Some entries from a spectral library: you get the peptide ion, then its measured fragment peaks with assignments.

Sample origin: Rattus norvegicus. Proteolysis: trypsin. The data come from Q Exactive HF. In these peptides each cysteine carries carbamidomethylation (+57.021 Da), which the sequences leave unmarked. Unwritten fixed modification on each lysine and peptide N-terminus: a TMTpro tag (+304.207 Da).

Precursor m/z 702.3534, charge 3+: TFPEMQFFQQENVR
110.071 10
120.081 52 F immonium
136.076 6
149.074 3
159.092 3
175.119 14 y1
199.108 4 PE-CO internal
227.103 11 PE internal
230.113 5
230.170 4
240.098 3
260.106 8 MQ internal
267.149 4
276.134 5 QF internal
305.214 5 tag ion
323.225 4
348.257 4
371.204 3 y3-NH3
388.230 8 y3
406.262 15 b1
418.299 3
451.320 11
486.201 3 PEMQ internal
517.273 10 y4
525.336 6 a2
535.320 6 b2-H2O
547.340 4
547.367 4
552.328 4
553.330 58 b2
564.403 3
605.394 3
620.357 9
628.304 5 y5-NH3
645.331 24 y5
650.383 5 b3
725.365 6
733.442 11
751.431 10 a4
755.380 7 y6-H2O
756.363 12 y6-NH3
773.390 31 y6
778.425 5
779.426 100 b4
782.489 3
882.473 6 a5
885.419 3
888.427 5
903.431 4 y7-NH3
910.466 21 b5
920.458 51 y7
927.492 3
961.554 4
1010.529 3 a6
1038.525 17 b6
1050.500 4 y8-NH3
1067.527 42 y8
1177.572 4 y9-H2O
1178.559 9 y9-NH3
1185.593 5 b7
1195.586 14 y9
1326.624 4 y10
1587.723 4
2104.171 20
ID confidence: 99%

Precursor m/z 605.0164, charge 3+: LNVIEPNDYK
110.071 26
115.086 5
120.081 13
136.076 10 Y immonium
143.081 3
167.081 6
175.119 5
184.108 5 PN-CO internal
209.092 3
212.103 11 PN internal
228.134 3
230.077 4 ND internal
230.170 7
233.180 5
243.134 2 IE internal
244.093 3
302.231 3
305.214 17 tag ion
310.103 4
323.135 4
323.225 8
327.130 17 PND internal
343.161 4
388.288 9
390.303 5 a1
418.298 19 b1
420.241 3
438.162 3
440.283 3
445.172 8
451.320 68 y1
452.282 7
462.199 2
475.240 4
504.347 3 a2
506.333 3
532.341 75 b2
566.323 3
603.415 26 a3
611.350 8
614.383 37 y2
631.410 100 b3
636.374 2
648.352 2
653.359 7
707.408 8
713.381 4
716.499 5 a4
724.435 3
729.410 25 y3
744.494 33 b4
826.425 5 y4-NH3
839.462 4
843.453 23 y4
845.541 5 a5
854.422 2
861.456 5
873.536 32 b5
923.480 5 y5-NH3
940.505 35 y5
962.498 4
1049.531 5
1051.532 5 y6-H2O
1813.167 30
ID confidence: 99%

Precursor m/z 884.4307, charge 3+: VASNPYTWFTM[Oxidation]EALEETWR
110.071 6
120.081 10 F immonium
136.076 3 Y immonium
159.092 36 W immonium
175.119 9 y1
233.128 7
260.139 3 TW-CO internal
288.133 6 TW internal
305.214 3 tag ion
344.159 10 PYT-H2O internal
348.257 4
361.198 5 y2
362.171 5 PYT internal
404.283 13 b1
451.320 4
462.246 10 y3
475.320 9 b2
544.342 5 b3-H2O
562.352 11 b3
585.335 4
591.288 13 y4
648.400 6 a4
658.385 10 b4-H2O
661.384 3
676.395 100 b4
691.432 6
720.331 16 y5
773.448 9 b5
774.467 4
790.499 12
833.415 18 y6
891.490 4
894.540 10
904.451 24 y7
908.516 9 a6
927.557 5
936.511 17 b6
1002.523 7
1009.566 4 a7
1015.483 5 y8-H2O
1019.546 31 b7-H2O
1033.495 20 y8
1037.558 28 b7
1042.585 31
1090.514 5
1113.622 37
1116.532 14 y9-CH4SO
1173.548 4
1177.632 5
1180.530 6 y9
1198.712 5
1199.568 4
1205.627 15 b8-H2O
1217.579 30 y10-CH4SO
1226.706 14
1281.577 10 y10
1339.791 4
1346.639 4
1364.648 19 y11-CH4SO
1428.643 6 y11
1550.728 11 y12-CH4SO
1583.860 16
1651.774 9 y13-CH4SO
1989.188 4
ID confidence: 99%

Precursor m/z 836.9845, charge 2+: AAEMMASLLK
110.071 4
120.081 9
179.170 4
230.170 21
232.177 7
233.180 14
305.215 23 tag ion
323.225 3
348.257 8 a1
376.252 22 b1
388.288 9
404.283 8
447.289 13 b2
451.320 75 y1
452.283 10
517.368 6
548.337 4 a3
564.404 29 y2
576.331 29 b3
580.341 4
598.389 10
637.400 8
645.425 8
665.451 8
677.488 13 y3
679.378 5 a4
695.369 28
707.372 34 b4
726.447 4
752.483 22
764.520 21 y4
766.411 3
774.468 13
780.457 4
808.453 24
810.418 5
828.480 4
855.491 3
865.567 7
887.552 6
909.449 29 b6
921.537 19
966.598 12 y6
978.472 14 b7-H2O
978.651 8
996.481 31 b7
1002.579 7
1008.569 8
1081.570 4 a8
1091.544 20
1093.677 3
1097.640 11 y7
1109.556 14 b8
1204.701 5
1222.644 18 b9
1226.680 7 y8
1297.722 8 y9
1369.764 4
1440.793 4
1443.802 8
1494.828 6
1497.838 9
1512.832 66
1515.842 100
ID confidence: 99%